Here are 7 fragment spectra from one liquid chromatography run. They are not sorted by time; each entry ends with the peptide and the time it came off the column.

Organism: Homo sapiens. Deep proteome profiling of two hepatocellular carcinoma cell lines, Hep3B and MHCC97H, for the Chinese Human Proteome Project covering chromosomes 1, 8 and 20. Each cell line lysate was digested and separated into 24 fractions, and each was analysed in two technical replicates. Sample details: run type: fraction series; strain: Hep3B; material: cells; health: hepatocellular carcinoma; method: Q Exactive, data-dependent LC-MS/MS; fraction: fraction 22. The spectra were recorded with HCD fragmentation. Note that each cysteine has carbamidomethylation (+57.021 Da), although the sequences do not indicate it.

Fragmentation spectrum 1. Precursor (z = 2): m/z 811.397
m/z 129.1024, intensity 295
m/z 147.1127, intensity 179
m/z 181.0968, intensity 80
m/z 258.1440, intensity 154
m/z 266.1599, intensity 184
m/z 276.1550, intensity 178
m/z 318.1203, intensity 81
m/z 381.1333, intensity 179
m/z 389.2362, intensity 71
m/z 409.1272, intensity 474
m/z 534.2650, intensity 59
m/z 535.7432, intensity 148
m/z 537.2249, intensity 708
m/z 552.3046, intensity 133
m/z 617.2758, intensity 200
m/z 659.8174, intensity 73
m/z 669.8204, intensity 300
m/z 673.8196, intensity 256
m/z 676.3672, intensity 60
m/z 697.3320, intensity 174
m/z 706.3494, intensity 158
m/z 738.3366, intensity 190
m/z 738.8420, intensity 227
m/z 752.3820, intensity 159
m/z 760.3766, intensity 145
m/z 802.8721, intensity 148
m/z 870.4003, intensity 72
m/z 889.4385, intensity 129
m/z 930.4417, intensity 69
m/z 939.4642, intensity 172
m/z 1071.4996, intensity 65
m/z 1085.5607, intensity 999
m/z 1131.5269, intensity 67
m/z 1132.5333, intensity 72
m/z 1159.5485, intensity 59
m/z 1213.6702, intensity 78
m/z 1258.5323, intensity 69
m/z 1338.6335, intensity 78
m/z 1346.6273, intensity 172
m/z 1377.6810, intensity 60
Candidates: {"(-17.03)-QCHKPVHAEYLEK": "90%"}
Fragment matches: 129.1024 = y1-H2O; 147.1127 = y1; 258.1440 = y2-H2O; 266.1599 = internal-HK; 276.1550 = y2; 381.1333 = a3; 389.2362 = y3; 409.1272 = b3; 534.2650 = internal-PVHAE; 535.7432 = b9++; 537.2249 = b4; 552.3046 = y4; 617.2758 = b10++; 673.8196 = b11++; 697.3320 = internal-PVHAEY; 738.3366 = b12++; 738.8420 = b12++ 13C; 752.3820 = y6; 802.8721 = precursor-NH3++; 870.4003 = b7; 889.4385 = y7; 1085.5607 = y9; 1213.6702 = y10; 1346.6273 = b11
Elution time: 12.4 minutes

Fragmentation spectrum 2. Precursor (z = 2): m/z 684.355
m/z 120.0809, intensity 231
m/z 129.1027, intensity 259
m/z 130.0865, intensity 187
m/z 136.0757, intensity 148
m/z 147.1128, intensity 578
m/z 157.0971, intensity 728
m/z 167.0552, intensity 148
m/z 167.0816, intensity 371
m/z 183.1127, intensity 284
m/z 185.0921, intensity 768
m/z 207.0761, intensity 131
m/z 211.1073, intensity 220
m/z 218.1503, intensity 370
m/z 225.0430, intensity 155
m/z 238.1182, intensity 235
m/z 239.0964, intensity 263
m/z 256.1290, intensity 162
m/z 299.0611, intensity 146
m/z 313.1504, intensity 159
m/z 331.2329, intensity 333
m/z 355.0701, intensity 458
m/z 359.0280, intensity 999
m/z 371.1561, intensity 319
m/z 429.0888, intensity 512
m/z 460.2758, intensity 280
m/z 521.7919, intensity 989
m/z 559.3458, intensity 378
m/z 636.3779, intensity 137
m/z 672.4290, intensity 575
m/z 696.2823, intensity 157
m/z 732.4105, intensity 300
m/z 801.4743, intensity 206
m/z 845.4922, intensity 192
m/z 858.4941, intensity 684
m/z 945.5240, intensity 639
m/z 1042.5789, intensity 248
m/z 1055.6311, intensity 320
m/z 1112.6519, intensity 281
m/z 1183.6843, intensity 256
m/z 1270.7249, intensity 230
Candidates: {"(-17.03)-QVDPSGEIVELAK": "99%"}
Fragment matches: 129.1027 = y1-H2O; 130.0865 = y1-NH3; 147.1128 = y1; 157.0971 = internal-PS-CO; 167.0816 = internal-PS-H2O; 183.1127 = a2; 185.0921 = internal-PS; 211.1073 = b2; 218.1503 = y2; 331.2329 = y3; 371.1561 = internal-PSGE; 460.2758 = y4; 521.7919 = y10++; 559.3458 = y5; 672.4290 = y6; 696.2823 = b7; 801.4743 = y7; 858.4941 = y8; 945.5240 = y9; 1042.5789 = y10
Elution time: 29.2 minutes

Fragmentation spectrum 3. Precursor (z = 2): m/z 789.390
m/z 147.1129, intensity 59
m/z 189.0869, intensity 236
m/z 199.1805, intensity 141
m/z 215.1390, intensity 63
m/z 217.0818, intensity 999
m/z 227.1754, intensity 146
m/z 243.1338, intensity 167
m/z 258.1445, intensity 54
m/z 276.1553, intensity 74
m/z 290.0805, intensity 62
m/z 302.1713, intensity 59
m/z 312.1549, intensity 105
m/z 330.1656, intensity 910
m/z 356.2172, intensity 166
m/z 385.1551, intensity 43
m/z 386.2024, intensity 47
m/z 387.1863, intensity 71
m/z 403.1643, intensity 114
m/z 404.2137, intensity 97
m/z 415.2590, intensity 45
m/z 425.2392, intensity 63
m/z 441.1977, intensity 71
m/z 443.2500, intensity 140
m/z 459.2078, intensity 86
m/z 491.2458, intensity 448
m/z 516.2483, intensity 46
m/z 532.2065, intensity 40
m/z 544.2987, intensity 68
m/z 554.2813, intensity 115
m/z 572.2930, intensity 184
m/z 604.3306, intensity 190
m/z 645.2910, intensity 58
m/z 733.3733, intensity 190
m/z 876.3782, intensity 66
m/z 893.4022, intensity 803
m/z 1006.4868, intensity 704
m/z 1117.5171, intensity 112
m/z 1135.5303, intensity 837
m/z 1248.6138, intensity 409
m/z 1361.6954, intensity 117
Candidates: {"SELLEICELSQEK": "99%"}
Fragment matches: 147.1129 = y1; 189.0869 = a2; 199.1805 = internal-LL-CO; 215.1390 = internal-EL-CO; 217.0818 = b2; 227.1754 = internal-LL; 243.1338 = internal-EL; 258.1445 = y2-H2O; 276.1553 = y2; 290.0805 = internal-CE; 302.1713 = a3; 312.1549 = b3-H2O; 330.1656 = b3; 356.2172 = internal-ELL; 385.1551 = internal-EIC-H2O; 386.2024 = y3-H2O; 387.1863 = y3-NH3; 403.1643 = internal-EIC; 404.2137 = y3; 425.2392 = b4-H2O; 443.2500 = b4; 491.2458 = y4; 516.2483 = internal-LEIC; 532.2065 = internal-EICE; 544.2987 = a5; 554.2813 = b5-H2O; 572.2930 = b5; 604.3306 = y5; 733.3733 = y6; 876.3782 = y7-NH3; 893.4022 = y7; 1006.4868 = y8; 1117.5171 = y9-H2O; 1135.5303 = y9; 1248.6138 = y10; 1361.6954 = y11
Elution time: 27.4 minutes

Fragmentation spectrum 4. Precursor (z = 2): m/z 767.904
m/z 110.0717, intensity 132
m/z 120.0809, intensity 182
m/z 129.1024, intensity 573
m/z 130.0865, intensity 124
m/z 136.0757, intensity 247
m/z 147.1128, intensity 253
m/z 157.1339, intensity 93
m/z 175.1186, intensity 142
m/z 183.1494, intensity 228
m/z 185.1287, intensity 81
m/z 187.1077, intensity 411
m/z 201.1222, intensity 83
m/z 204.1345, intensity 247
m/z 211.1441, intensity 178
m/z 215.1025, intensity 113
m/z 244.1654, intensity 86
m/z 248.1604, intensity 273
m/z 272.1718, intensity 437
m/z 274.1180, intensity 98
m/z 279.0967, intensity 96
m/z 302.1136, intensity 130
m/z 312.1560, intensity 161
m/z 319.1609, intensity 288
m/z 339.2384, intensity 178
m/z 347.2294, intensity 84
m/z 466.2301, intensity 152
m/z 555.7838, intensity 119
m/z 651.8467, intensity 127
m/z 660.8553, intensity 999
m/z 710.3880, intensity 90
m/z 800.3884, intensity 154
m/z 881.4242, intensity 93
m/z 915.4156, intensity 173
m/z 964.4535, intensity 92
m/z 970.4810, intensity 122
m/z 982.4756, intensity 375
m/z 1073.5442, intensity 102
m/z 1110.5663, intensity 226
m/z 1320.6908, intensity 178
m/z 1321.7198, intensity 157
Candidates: {"DVPLKTEEFEVTK": "99%"}
Fragment matches: 120.0809 = Imm-F; 129.1024 = y1-H2O; 130.0865 = y1-NH3; 147.1128 = y1; 183.1494 = internal-PL-CO; 187.1077 = a2; 201.1222 = internal-VT; 211.1441 = internal-PL; 215.1025 = b2; 248.1604 = y2; 312.1560 = b3; 339.2384 = internal-PLK; 347.2294 = y3; 555.7838 = y9++; 651.8467 = y11-H2O++; 660.8553 = y11++; 710.3880 = y12++; 881.4242 = y7; 964.4535 = y8-H2O; 982.4756 = y8; 1110.5663 = y9; 1320.6908 = y11
Elution time: 21.6 minutes

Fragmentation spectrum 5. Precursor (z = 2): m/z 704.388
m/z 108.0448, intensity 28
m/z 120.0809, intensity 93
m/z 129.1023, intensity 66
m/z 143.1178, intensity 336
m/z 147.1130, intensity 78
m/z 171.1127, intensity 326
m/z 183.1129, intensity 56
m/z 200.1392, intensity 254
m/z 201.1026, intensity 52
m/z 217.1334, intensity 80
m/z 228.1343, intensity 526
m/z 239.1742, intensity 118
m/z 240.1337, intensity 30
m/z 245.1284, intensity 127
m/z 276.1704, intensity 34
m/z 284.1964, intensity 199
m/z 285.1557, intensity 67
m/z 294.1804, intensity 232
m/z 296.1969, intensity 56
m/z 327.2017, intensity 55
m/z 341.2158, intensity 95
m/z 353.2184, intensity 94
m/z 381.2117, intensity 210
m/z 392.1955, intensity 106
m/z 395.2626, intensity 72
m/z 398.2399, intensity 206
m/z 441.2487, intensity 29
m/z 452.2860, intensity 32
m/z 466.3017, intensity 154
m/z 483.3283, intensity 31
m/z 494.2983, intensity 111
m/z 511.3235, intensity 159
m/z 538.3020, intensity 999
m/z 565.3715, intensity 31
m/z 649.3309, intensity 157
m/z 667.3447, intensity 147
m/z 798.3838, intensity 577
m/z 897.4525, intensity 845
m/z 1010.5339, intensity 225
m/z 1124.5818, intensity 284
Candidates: {"GLLNIVMEPFFK": "99%"}
Fragment matches: 120.0809 = Imm-F; 129.1023 = y1-H2O; 143.1178 = a2; 147.1130 = y1; 171.1127 = b2; 200.1392 = internal-LN-CO; 217.1334 = internal-PF-CO; 228.1343 = internal-LN; 245.1284 = internal-PF; 276.1704 = y2-H2O; 284.1964 = b3; 294.1804 = y2; 327.2017 = internal-NIV; 341.2158 = internal-LLN; 381.2117 = b4-NH3; 392.1955 = internal-PFF; 398.2399 = b4; 441.2487 = y3; 483.3283 = a5; 494.2983 = b5-NH3; 511.3235 = b5; 538.3020 = y4; 649.3309 = y5-H2O; 667.3447 = y5; 798.3838 = y6; 897.4525 = y7; 1010.5339 = y8; 1124.5818 = y9
Elution time: 42.7 minutes

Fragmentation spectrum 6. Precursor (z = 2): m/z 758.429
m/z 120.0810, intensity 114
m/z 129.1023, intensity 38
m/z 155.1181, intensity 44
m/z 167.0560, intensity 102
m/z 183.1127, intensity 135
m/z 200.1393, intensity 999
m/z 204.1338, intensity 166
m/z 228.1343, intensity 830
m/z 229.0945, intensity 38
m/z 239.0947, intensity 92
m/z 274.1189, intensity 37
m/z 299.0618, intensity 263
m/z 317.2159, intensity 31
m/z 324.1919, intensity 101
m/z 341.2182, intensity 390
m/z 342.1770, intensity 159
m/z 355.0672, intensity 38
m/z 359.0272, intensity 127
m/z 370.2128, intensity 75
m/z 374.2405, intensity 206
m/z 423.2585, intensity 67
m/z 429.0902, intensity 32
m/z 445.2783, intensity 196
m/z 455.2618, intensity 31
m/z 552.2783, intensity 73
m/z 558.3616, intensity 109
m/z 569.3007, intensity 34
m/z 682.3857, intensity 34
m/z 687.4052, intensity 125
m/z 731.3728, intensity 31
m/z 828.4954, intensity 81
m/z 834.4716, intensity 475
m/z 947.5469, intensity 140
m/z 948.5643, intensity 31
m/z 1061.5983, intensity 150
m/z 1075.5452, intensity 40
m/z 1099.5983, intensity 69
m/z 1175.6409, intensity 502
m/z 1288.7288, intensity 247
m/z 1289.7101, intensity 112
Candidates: {"NLINNIFELAGLGK": "99%"}
Fragment matches: 120.0810 = Imm-F; 129.1023 = y1-H2O; 200.1393 = a2; 204.1338 = y2; 228.1343 = b2; 229.0945 = internal-NN; 317.2159 = y3; 324.1919 = b3-NH3; 341.2182 = b3; 342.1770 = internal-INN; 374.2405 = y4; 445.2783 = y5; 455.2618 = b4; 552.2783 = b5-NH3; 558.3616 = y6; 569.3007 = b5; 682.3857 = b6; 687.4052 = y7; 834.4716 = y8; 947.5469 = y9; 1061.5983 = y10; 1175.6409 = y11; 1288.7288 = y12
Elution time: 43.5 minutes

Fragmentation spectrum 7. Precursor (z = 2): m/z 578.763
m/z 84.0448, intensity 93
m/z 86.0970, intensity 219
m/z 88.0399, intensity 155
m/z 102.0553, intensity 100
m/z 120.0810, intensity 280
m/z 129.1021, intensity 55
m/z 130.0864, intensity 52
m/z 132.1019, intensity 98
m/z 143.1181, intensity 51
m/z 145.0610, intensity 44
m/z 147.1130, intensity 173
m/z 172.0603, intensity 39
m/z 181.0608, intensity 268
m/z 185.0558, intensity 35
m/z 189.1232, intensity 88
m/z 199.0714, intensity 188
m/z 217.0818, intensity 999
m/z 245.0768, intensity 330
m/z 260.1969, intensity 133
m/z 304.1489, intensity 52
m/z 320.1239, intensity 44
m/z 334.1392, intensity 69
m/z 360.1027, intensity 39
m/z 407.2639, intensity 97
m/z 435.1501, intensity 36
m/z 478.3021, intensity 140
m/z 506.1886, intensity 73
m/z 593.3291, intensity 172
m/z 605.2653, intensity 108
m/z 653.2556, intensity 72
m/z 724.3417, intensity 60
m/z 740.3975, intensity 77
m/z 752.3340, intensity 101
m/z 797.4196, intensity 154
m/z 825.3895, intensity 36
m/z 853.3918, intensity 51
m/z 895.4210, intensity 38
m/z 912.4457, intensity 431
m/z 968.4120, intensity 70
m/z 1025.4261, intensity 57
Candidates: {"DEN(+0.98)GFDAFLK": "99%"}
Fragment matches: 84.0448 = Imm-E-H2O; 86.0970 = Imm-L/I; 88.0399 = a1; 102.0553 = Imm-E; 120.0810 = Imm-F; 129.1021 = y1-H2O; 130.0864 = y1-NH3; 147.1130 = y1; 217.0818 = a2; 245.0768 = b2; 260.1969 = y2; 320.1239 = internal-N(+0.98)GF; 334.1392 = internal-FDA; 360.1027 = b3; 407.2639 = y3; 435.1501 = internal-N(+0.98)GFD; 478.3021 = y4; 593.3291 = y5; 740.3975 = y6; 797.4196 = y7; 895.4210 = y8-NH3; 912.4457 = y8
Elution time: 29.7 minutes